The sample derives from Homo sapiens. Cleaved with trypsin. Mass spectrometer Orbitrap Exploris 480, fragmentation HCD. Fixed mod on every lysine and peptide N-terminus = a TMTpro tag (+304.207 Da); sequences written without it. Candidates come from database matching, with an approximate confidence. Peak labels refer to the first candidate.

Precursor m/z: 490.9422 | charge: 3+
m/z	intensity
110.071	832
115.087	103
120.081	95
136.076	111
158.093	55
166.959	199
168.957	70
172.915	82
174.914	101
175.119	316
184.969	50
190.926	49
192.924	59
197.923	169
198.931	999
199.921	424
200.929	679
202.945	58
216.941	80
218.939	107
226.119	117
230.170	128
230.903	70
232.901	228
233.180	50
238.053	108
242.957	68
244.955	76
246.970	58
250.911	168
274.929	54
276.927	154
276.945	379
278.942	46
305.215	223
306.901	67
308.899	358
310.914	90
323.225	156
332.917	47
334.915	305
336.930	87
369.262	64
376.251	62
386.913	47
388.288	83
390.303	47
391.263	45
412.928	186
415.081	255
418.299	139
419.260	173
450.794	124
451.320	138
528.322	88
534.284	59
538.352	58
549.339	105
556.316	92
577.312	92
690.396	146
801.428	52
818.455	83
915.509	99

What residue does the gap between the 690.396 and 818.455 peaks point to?
The gap comes to 128.059. The residue that fits is glutamine (Q), residue mass 128.059.

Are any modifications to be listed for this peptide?
No modification to report.

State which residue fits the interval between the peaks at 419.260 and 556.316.
Taking the difference yields 137.056, in agreement with histidine (H), residue mass 137.059.

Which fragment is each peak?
{"175.12": "y(1) +R", "577.31": "y(5)", "690.40": "y(6) +L", "818.46": "y(7) +Q", "915.51": "y(8) +P", "419.26": "b(1) +N", "556.32": "b(2) +H", "158.09": "y(1)-NH3", "801.43": "y(7)-NH3", "391.26": "a(1)", "528.32": "a(2)", "110.07": "imm. H", "305.22": "intact tag"}

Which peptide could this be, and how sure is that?
  NHPQLSAMIR | firm, 99%

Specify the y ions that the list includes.
y1, y5, y6, y7 and y8.

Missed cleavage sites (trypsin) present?
None present.